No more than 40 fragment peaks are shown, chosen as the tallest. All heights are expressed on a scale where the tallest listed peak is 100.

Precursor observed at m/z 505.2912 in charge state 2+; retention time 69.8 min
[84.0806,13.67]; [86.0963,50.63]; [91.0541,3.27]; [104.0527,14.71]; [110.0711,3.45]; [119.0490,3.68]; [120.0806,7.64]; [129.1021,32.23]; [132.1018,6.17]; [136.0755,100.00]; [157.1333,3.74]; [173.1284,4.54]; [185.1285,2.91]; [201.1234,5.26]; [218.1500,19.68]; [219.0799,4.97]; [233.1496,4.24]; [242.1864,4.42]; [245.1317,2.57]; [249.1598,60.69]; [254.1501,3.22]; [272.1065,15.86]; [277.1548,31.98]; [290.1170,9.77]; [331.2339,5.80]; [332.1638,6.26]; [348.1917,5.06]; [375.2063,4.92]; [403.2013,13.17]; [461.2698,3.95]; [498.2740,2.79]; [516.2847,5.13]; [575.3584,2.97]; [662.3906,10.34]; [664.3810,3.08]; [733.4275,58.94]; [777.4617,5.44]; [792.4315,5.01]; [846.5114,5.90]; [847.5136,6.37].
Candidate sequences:
1. YLASMLIKA (confidence 99%)
Calculated mass: 1008.5678 Da; Cleavages seen: 6 of 8; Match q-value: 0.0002; From protein: Ubiquitin carboxyl-terminal hydrolase 34 (USP34, Q70CQ2); Protein's organism: Homo sapiens; Order taken from the database: M5-L6, K8-A9
Interpreted peaks:
| m/z | ion |
|---|---|
| 84.0806 | imm(K-NH3) |
| 86.0963 | imm(L/I) |
| 104.0527 | imm(M) |
| 136.0755 | imm(Y) |
| 157.1333 | internal LA-CO |
| 185.1285 | internal LA |
| 201.1234 | y2-NH3 |
| 218.1500 | y2 |
| 219.0799 | internal SM |
| 242.1864 | internal IK |
| 245.1317 | internal ML |
| 249.1598 | a2 |
| 272.1065 | internal ASM-H2O |
| 277.1548 | b2 |
| 290.1170 | internal ASM |
| 331.2339 | y3 |
| 332.1638 | internal SML |
| 348.1917 | b3 |
| 403.2013 | internal LASM |
| 575.3584 | y5 |
| 662.3906 | y6 |
| 733.4275 | y7 |
| 792.4315 | b7 |
| 846.5114 | y8 |
| 847.5136 | y8 iso1 |

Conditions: The sample originates from Homo sapiens. Sample conditions: run type: fraction series; strain: SK-N-MC expressing HLA-A*02:01; material: cells; health: Ewing sarcoma; treatment: interferon gamma; dose: 100 IU/mL; time: 24 h; extract: HLA class I peptides (bb7.2 immunoprecipitation); fraction: 5. The peptides went into the measurement without being digested by a protease. The peptide ions were fragmented by HCD; the mass spectrometer was Orbitrap Fusion.